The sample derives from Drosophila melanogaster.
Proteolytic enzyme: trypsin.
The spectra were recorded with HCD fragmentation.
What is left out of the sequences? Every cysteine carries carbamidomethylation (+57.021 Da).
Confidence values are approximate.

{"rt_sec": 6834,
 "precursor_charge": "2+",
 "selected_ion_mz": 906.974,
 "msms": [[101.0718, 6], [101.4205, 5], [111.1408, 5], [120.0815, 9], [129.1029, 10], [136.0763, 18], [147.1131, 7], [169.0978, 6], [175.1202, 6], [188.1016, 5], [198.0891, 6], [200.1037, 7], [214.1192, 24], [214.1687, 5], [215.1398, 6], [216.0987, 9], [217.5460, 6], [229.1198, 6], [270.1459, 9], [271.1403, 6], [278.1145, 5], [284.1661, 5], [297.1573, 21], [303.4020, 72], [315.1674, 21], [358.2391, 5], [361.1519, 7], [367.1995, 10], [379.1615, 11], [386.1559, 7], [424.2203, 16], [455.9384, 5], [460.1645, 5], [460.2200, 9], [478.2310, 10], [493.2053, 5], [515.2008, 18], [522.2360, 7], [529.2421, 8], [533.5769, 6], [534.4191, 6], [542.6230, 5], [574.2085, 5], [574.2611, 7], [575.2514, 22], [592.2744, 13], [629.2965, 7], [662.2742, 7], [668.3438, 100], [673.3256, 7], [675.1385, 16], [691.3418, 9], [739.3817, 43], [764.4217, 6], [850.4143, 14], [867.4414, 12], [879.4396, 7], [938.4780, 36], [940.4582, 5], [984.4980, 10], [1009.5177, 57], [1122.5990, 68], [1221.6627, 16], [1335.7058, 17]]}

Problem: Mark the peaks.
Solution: 101.0718 (immonium Q), 120.0815 (immonium F), 129.1029 (y1-H2O+), 136.0763 (immonium Y), 147.1131 (y1+), 169.0978 (internal AP), 188.1016 (internal NT-CO), 198.0891 (internal NT-H2O), 200.1037 (internal AQ), 214.1192 (b2+), 216.0987 (internal NT), 271.1403 (internal AAQ), 278.1145 (internal YN), 297.1573 (b3-H2O+), 315.1674 (b3+), 361.1519 (internal NTY-H2O), 367.1995 (y3+), 379.1615 (internal NTY), 424.2203 (y4+), 460.2200 (b4-H2O+), 478.2310 (b4+), 493.2053 (internal NTYN), 522.2360 (internal PFGGY), 574.2611 (b5-H2O+), 575.2514 (b5-NH3+), 592.2744 (b5+), 668.3438 (y6+), 673.3256 (b6-H2O+), 691.3418 (b6+), 739.3817 (y7+), 850.4143 (y8-NH3+), 867.4414 (y8+), 938.4780 (y9+), 1009.5177 (y10+), 1122.5990 (y11+), 1221.6627 (y12+), 1335.7058 (y13+)

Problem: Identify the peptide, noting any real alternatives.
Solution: {"VNTYNVLAAQAPFGGYK": 0.99}

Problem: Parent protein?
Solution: aldehyde dehydrogenase (NAD(+)) (Q4QPQ0), residues 516 to 532; the same sequence is also encoded elsewhere (other genes: 1).

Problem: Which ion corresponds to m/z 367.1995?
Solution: Assignment for m/z 367.1995: y3+, i.e. the last 3 residues (GYK), charge 1+.

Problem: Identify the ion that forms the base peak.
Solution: m/z: 668.3438 | Ion: y6+ | Description: the last 6 residues (PFGGYK), charge 1+